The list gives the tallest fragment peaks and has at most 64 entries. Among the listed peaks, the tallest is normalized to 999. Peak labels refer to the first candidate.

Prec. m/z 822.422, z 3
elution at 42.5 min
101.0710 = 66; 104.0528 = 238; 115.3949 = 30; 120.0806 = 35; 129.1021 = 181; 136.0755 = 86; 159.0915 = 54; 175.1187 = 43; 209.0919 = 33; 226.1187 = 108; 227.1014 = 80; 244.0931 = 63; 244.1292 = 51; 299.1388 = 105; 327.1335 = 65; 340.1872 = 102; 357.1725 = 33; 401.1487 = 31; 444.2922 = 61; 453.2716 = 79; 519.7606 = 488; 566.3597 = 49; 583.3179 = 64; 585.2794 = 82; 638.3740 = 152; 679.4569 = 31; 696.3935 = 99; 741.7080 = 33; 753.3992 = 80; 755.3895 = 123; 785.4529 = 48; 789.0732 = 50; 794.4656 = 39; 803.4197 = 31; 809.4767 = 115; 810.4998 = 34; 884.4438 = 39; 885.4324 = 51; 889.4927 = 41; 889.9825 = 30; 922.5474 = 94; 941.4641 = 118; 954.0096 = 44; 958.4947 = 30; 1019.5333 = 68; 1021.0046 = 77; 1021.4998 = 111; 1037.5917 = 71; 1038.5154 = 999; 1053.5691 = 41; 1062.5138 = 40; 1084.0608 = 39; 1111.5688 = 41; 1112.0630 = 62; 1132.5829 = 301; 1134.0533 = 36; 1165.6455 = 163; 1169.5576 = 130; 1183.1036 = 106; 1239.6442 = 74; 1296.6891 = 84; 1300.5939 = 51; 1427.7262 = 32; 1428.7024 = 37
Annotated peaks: 175.12 = y1, 444.29 = y4, 638.37 = y6, 753.40 = y7, 884.44 = y8, 941.46 = y9, 1038.52 = y10, 519.76 = y10²⁺, 1169.56 = y11, 585.28 = y11²⁺, 1300.59 = y12, 885.43 = y16²⁺, 1111.57 = y20²⁺, 244.13 = b2, 696.39 = b6, 809.48 = b7, 1037.59 = b9, 1165.65 = b10, 1296.69 = b11, 1427.73 = b12, 1021.50 = y10-NH3, 226.12 = b2-H2O, 227.10 = b2-NH3, 340.19 = b6-NH3²⁺, 453.27 = b8-NH3²⁺, 244.09 = DQ internal, 401.15 = PGMD internal, 101.07 = immonium Q, 104.05 = immonium M, 1112.06 = y20²⁺ iso1
Likeliest peptide: DKPELILLDQMMPGMDGHGVLR, probability 0.98
Species: Akkermansia muciniphila

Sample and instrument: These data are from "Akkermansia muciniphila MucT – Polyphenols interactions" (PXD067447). This sample is of Akkermansia muciniphila ATCC BAA-835 origin. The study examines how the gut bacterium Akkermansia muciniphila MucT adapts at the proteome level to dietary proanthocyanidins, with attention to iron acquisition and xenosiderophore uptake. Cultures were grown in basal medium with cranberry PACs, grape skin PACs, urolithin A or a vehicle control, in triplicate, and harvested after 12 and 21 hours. Experimental condition: strain: MucT (ATCC BAA-835); material: cells; medium: basal medium; treatment: vehicle control; time: 12 h. The protease here was trypsin. Run on Orbitrap Exploris 480, fragmented with HCD.